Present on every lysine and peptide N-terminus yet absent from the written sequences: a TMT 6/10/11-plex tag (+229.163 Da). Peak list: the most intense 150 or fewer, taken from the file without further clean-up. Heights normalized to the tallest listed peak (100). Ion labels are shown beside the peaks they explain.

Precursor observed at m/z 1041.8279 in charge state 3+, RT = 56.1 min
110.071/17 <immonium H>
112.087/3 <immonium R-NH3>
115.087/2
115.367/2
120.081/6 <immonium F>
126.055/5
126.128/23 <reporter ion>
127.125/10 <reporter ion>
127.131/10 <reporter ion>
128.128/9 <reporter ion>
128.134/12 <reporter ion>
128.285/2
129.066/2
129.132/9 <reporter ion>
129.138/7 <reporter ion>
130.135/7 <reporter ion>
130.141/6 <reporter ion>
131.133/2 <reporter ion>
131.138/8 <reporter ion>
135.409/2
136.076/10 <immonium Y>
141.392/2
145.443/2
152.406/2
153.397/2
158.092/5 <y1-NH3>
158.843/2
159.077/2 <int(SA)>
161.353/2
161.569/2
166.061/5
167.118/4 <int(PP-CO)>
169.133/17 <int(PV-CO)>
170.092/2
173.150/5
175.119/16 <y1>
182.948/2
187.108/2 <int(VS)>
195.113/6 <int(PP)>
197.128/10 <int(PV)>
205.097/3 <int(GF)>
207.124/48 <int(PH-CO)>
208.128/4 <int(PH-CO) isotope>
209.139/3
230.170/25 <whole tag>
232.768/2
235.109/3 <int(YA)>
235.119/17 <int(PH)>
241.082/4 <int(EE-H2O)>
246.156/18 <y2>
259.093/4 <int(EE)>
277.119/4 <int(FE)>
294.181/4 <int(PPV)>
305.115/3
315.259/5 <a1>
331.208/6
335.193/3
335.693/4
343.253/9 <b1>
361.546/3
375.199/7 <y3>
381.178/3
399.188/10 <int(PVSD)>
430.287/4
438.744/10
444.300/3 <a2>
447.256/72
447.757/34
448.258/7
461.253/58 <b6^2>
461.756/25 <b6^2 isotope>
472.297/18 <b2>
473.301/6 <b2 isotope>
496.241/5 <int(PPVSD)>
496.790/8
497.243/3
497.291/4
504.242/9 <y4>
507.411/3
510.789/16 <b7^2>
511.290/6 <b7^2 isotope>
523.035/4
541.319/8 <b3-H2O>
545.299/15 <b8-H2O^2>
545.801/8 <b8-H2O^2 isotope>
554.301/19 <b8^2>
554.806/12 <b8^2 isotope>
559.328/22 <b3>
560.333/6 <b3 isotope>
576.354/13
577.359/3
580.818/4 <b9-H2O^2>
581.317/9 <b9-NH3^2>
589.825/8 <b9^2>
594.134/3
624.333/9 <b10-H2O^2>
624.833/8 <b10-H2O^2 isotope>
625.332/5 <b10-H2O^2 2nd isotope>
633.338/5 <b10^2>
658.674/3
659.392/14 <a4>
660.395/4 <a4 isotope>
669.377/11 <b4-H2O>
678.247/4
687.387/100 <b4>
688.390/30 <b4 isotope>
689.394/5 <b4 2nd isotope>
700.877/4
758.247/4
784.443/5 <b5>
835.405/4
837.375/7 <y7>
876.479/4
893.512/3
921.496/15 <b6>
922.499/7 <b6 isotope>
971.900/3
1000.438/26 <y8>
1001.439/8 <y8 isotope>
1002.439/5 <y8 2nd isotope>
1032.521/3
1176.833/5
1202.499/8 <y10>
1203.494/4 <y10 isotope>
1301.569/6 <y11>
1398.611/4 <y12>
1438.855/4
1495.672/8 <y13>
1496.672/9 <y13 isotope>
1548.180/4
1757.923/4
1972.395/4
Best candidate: IESQPHVSASYAEPPVSDYGFEEEAR (99%)
Elemental formula: C135[13C]4H204N33[15N]O48
Precursor error: -1.7 ppm
Matched intensity: 76%
Backbone bonds with an ion: 20 of 25
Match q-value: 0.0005
Source protein: G3BP-like protein (KIW84_031958, A0A9D5AY48)
Residues whose order the peaks leave open: Y11-E13, S17-D18, G20-E22

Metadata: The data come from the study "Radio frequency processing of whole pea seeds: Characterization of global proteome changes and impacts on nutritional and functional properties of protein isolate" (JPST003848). Organism of origin: Lathyrus oleraceus subsp. oleraceus. Conditions of this sample: material: seed protein isolate. Protease used: trypsin. Tandem mass spectra were obtained on Q Exactive by means of HCD fragmentation.